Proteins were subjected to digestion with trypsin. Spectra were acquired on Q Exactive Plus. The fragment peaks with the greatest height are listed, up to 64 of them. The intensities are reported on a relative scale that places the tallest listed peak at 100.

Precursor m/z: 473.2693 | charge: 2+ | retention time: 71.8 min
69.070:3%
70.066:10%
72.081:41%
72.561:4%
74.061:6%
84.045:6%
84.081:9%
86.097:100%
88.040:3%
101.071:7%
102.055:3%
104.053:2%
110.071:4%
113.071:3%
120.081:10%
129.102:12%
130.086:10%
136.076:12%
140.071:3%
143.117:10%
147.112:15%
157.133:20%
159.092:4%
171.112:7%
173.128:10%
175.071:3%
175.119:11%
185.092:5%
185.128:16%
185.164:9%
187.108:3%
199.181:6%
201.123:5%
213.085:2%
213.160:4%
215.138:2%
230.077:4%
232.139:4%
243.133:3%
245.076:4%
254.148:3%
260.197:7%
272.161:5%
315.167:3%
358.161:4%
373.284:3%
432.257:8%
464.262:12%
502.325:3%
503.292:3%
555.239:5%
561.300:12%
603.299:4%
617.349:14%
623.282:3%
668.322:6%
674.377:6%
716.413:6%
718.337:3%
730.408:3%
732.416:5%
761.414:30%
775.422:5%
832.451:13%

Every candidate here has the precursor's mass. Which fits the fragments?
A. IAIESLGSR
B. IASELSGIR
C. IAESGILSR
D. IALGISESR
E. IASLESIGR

E - IASLESIGR.

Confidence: 90%
Ions assigned:
* 84.045 = immonium E-H2O
* 86.097 = immonium L/I
* 102.055 = immonium E
* 143.117 = internal-IG-CO
* 157.133 = a2+
* 171.112 = internal-IG
* 173.128 = internal-SL-CO
* 175.119 = y1+
* 185.128 = b2+
* 201.123 = internal-SL
* 215.138 = internal-LE-CO
* 232.139 = y2+
* 243.133 = internal-LE
* 254.148 = b3-H2O+
* 272.161 = b3+
* 432.257 = y4+
* 464.262 = precursor-H2O++
* 561.300 = y5+
* 674.377 = y6+
* 761.414 = y7+
* 832.451 = y8+